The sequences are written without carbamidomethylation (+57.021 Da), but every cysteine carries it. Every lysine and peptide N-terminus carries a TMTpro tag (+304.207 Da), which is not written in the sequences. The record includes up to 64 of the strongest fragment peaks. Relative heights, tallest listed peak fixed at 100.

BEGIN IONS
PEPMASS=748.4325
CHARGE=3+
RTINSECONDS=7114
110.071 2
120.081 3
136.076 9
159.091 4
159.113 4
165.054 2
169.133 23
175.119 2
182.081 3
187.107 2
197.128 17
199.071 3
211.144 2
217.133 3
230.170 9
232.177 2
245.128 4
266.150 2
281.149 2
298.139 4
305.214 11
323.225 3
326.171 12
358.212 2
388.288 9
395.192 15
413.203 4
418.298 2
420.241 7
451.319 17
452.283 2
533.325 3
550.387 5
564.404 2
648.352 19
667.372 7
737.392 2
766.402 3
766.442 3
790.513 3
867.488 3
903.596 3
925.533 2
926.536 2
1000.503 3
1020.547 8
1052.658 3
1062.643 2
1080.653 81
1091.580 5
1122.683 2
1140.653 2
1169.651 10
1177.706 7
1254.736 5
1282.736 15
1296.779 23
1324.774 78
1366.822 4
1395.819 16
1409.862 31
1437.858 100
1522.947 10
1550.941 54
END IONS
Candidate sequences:
* DLDKPFLLPVESVY (confident)
Elemental formula: C94[13C]14H169N17[15N]4O29 | Calculated monoisotopic mass: 2242.2746 Da | Error: +0.5 ppm | Source protein: Elongation factor Tu, mitochondrial (Tufm, Q8BFR5) | Position in protein: 253-266 | Measured neutral mass: 2242.276 Da | Cleavage: one end was not made by the enzyme | Order not fixed by the main ion series: P9-S12
Identified fragments:
182.081: y1
281.149: y2
420.241: b1
533.325: b2
648.352: b3
1080.653: b4
1177.706: b5
1324.774: b6
1437.858: b7
1550.941: b8
1062.643: b4-18
1052.658: a4
1296.779: a6
1409.862: a7
1522.947: a8
159.113: internal-SV-28
169.133: internal-PV-28
187.107: internal-SV
197.128: internal-PV
211.144: internal-LP
217.133: internal-PF-28
245.128: internal-PF
326.171: internal-PVE
358.212: internal-PFL
413.203: internal-PVES
790.513: internal-KPFL
120.081: imm F
136.076: imm Y
305.214: tag ion

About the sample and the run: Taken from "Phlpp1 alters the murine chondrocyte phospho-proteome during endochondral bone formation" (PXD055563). The sample originates from Mus musculus. Enzyme: trypsin. What were the spectra measured on? Orbitrap Fusion Lumos.